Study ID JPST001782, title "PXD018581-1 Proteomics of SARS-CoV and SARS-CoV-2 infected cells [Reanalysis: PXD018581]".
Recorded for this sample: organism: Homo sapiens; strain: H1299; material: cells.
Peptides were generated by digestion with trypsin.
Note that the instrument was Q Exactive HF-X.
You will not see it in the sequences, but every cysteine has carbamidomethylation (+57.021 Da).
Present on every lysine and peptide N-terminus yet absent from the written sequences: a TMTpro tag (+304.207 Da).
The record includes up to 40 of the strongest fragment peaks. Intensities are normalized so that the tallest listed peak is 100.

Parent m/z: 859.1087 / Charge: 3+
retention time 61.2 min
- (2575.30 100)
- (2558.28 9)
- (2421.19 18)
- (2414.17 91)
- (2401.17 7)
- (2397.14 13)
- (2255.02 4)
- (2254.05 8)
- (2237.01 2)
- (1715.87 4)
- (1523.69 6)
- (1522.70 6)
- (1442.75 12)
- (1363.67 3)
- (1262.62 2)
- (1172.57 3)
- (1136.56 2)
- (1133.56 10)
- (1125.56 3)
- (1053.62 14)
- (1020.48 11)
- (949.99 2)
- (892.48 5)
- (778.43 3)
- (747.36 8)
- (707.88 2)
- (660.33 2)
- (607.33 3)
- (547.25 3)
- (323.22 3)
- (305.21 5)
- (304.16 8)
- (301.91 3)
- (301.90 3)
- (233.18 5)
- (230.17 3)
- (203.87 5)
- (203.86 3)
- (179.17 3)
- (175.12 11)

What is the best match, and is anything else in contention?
{"SKNDCTQLCLSLNEER": "confident, 99%"}

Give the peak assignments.
2575.30 is prec; 1053.62 is b4; 1442.75 is b7; 1020.48 is y8; 175.12 is y1; 1133.56 is y9; 304.16 is y2; 747.36 is y6; 1523.69 is y12+i; 1522.70 is y12; 305.21 is tag ion; 1715.87 is b9; 778.43 is b8²⁺; 547.25 is y4; 607.33 is b5²⁺; 949.99 is b11-NH3²⁺; 660.33 is y5